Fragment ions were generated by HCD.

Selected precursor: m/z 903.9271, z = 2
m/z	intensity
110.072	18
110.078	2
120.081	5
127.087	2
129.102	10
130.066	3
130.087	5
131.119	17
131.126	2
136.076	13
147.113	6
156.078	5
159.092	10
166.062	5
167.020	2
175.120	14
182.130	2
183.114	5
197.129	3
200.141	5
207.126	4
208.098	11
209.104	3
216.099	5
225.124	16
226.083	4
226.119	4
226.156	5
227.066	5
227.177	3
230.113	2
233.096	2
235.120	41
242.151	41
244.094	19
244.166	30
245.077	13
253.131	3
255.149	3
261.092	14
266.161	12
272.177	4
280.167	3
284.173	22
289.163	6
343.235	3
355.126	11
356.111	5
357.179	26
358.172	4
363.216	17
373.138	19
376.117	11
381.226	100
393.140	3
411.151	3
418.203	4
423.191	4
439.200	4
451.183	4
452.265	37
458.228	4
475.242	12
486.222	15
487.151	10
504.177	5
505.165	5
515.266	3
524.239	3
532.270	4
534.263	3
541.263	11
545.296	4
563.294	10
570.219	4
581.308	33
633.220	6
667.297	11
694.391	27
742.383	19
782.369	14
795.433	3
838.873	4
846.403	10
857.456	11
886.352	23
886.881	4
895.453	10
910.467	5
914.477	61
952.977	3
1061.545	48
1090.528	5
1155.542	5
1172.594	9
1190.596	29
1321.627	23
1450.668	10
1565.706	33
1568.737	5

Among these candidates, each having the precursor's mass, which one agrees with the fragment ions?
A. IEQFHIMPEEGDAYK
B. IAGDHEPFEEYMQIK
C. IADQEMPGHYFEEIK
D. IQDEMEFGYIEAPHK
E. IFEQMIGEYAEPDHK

The answer is D. Count the b and y ions that match: 1 for A, 5 for B, 1 for C, 16 for D and 2 for E.

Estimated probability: 99%
Fragment assignments: 147.113 y1, 284.173 y2, 381.226 y3, 452.265 y4, 581.308 y5, 694.391 y6, 857.456 y7, 914.477 y8, 1061.545 y9, 1190.596 y10, 1321.627 y11, 1450.668 y12, 1565.706 y13, 242.151 b2, 357.179 b3, 486.222 b4, 129.102 y1-H2O, 130.087 y1-NH3, 266.161 y2-H2O, 363.216 y3-H2O, 563.294 y5-H2O, 838.873 y14-NH3^2+, 225.124 b2-NH3, 458.228 a4, 207.126 int. PH-CO, 216.099 int. QD-CO, 227.066 int. DE-H2O, 233.096 int. EM-CO, 235.120 int. PH, 244.094 int. QD, 245.077 int. DE, 261.092 int. EM, 355.126 int. QDE-H2O, 373.138 int. QDE, 376.117 int. DEM, 504.177 int. QDEM, 505.165 int. DEME, 110.072 imm H, 120.081 imm F, 136.076 imm Y